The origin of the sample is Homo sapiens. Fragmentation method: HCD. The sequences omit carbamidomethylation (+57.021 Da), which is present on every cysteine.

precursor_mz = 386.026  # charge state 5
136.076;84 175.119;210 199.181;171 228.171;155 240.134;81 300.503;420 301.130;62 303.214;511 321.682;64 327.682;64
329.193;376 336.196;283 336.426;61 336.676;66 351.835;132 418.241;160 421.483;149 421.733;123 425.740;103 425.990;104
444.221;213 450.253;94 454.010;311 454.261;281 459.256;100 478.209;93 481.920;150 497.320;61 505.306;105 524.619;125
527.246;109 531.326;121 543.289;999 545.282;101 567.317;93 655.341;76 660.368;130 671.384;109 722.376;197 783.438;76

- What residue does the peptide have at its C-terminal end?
  R (arginine).

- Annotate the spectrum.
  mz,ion
175.119,y1
303.214,y2
418.241,y3
531.326,y4
660.368,y5
459.256,y7++
545.282,y9++
722.376,y12++
481.920,y12+++
524.619,y13+++
567.317,y14+++
505.306,b9++
321.682,y5-H2O++
450.253,y7-H2O++
199.181,a2
527.246,int. PEKGD

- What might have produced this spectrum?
  LLKKPEKGDEKELDKR [firm]

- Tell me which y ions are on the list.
  y1, y2, y3, y4, y5, y7, y9, y12, y13 and y14.

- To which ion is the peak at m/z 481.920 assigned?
  The ion y12+++ gives the peak at m/z 481.920; it corresponds to the last 12 residues (PEKGDEKELDKR), charge 3+.

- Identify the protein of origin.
  Regulator of nonsense transcripts 3B (UPF3B, Q9BZI7), residues 283 to 298.

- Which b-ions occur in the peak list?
  b9.